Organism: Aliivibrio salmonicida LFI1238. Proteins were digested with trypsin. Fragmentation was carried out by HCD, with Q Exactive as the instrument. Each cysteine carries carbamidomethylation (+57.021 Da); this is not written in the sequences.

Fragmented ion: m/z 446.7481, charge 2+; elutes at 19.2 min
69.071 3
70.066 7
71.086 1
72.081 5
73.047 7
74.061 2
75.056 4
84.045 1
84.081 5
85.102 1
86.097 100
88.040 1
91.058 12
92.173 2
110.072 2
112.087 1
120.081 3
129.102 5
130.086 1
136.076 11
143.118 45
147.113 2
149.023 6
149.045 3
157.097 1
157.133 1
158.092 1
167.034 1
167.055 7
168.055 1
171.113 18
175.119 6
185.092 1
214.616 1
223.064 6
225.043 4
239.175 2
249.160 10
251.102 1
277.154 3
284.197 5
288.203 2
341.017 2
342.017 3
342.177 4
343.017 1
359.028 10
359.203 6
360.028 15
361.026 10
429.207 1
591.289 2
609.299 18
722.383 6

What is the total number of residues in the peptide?
8 residues long.

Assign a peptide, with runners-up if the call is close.
GIIYSPSR (confidence 95%)

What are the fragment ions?
70.07 -> Imm-P; 86.10 -> Imm-L/I; 112.09 -> Imm-R-NH3; 136.08 -> Imm-Y; 143.12 -> a2; 157.10 -> internal SP-CO; 158.09 -> y1-NH3; 171.11 -> b2; 175.12 -> y1; 185.09 -> internal SP; 214.62 -> y4-H2O++; 249.16 -> internal IY-CO; 251.10 -> internal YS; 277.15 -> internal IY; 284.20 -> b3; 342.18 -> y3-NH3; 359.20 -> y3; 429.21 -> y4-NH3; 591.29 -> y5-H2O; 609.30 -> y5; 722.38 -> y6

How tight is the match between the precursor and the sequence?
The calculated m/z is 446.7480, so the error is +0.3 ppm.

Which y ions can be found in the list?
y1, y3, y5 and y6.